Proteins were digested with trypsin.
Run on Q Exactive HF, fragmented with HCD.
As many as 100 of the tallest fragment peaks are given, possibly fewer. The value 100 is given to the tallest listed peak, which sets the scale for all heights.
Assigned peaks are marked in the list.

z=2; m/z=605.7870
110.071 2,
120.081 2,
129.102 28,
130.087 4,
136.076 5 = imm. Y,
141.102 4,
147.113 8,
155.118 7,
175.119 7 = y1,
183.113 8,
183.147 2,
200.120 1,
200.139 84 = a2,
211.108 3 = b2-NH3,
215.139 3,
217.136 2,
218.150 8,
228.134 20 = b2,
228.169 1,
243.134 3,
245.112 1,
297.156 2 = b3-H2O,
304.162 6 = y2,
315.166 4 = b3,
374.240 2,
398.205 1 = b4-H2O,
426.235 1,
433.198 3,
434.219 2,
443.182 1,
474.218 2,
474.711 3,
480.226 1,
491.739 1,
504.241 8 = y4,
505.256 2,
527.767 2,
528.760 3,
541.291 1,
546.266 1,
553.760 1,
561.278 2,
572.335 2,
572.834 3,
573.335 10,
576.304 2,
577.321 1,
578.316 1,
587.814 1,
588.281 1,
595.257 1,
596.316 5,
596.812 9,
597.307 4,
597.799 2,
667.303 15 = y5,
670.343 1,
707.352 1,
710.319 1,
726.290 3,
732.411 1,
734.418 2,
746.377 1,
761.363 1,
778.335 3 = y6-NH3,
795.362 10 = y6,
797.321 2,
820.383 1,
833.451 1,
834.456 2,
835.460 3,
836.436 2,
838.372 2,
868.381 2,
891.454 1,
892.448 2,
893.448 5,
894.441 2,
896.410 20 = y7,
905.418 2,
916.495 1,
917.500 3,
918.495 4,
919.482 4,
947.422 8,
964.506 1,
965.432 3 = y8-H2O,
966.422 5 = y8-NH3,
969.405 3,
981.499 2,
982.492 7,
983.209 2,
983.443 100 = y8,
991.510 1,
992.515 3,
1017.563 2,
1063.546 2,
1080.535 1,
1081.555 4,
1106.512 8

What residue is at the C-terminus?
Arginine (R)

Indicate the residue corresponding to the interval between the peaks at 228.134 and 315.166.
The separation is 87.032, consistent with serine (S) at residue mass 87.032.

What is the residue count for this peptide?
10 residues.

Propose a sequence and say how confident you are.
NISTQYAEER
Confidence: 99%